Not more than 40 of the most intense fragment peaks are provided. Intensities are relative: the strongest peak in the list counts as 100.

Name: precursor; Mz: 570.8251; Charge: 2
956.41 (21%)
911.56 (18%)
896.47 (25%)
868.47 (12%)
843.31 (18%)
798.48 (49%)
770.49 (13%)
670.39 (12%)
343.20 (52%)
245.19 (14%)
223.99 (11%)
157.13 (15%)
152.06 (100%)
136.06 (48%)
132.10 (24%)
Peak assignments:
y(1) 132.10
y(2) 245.19
b(8) 896.47
b(7)-98^2 343.20
b(8)-98 798.48
b(9)-98 911.56
a(8) 868.47
Call: KPPVS[Phospho]PPLLL
Confidence in the match: leaning, 80%
Not ruled out: none of these, doubtful, 20%

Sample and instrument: Derived from Homo sapiens. Urea lysis, trypsin digestion, Oasis HLB desalting, TiO2 phosphopeptide enrichment; LC-MS/MS on Dionex UltiMate 3000 with Q Exactive Plus, 60 min gradient, data-dependent HCD acquisition. Recorded for this sample: material: cancer cell line. The digesting enzyme was trypsin. The mass spectrometer used was Q Exactive Plus, with HCD as the fragmentation method.